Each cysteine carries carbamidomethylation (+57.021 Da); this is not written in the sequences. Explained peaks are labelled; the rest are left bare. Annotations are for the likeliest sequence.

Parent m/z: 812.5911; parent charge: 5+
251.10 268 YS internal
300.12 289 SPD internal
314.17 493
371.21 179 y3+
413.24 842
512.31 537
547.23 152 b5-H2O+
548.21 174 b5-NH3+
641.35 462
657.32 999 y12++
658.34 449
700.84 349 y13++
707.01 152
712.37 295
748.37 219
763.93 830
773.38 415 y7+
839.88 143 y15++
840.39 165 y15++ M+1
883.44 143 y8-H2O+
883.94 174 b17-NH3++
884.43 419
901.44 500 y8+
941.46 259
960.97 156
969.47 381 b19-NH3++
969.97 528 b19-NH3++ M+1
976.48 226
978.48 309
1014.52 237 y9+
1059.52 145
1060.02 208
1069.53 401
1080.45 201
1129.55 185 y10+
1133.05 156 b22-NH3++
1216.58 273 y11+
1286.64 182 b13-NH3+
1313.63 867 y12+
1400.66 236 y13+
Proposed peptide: QSPDHPTLGASVLHITENGPTEVDYSPSDIQDSSLSHK
Match confidence: 90%
Theoretical neutral mass: 4057.9141 Da | Error: +1.2 ppm | Backbone bonds with an ion: 9 of 37 | From protein: Microtubule-associated protein 1B (Map1b, P14873) | Precursor neutral mass: 4057.919 Da | Stretches of unproven order: Q1-V23, D24-Y25, D32-L35, S36-K38

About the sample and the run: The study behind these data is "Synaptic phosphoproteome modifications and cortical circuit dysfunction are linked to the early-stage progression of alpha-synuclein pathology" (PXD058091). Species: Mus musculus. Proteins were subjected to digestion with trypsin. Peptides were fragmented with HCD and the spectra were recorded on Orbitrap Fusion Lumos.